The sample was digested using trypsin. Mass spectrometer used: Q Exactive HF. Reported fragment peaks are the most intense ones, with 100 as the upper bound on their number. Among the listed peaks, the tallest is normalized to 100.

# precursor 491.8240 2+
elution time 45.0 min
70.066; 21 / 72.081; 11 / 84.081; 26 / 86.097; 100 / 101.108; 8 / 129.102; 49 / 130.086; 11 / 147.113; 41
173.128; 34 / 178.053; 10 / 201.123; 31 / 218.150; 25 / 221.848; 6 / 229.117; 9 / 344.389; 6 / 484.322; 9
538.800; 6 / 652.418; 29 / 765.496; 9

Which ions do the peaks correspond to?
y1 +K = 147.113 | y2 +A = 218.150 | b4 = 484.322 | b6 +PA = 652.418 | b7 +I = 765.496 | y1-H2O = 129.102 | y1-NH3 = 130.086 | y2-NH3 = 201.123 | immonium P = 70.066 | immonium K-NH3 = 84.081 | immonium L/I = 86.097 | immonium K = 101.108

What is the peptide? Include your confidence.
* TRLIPAIAK: 99%

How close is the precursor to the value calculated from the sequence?
Calculation gives m/z 491.8240, hence an error of -0.1 ppm.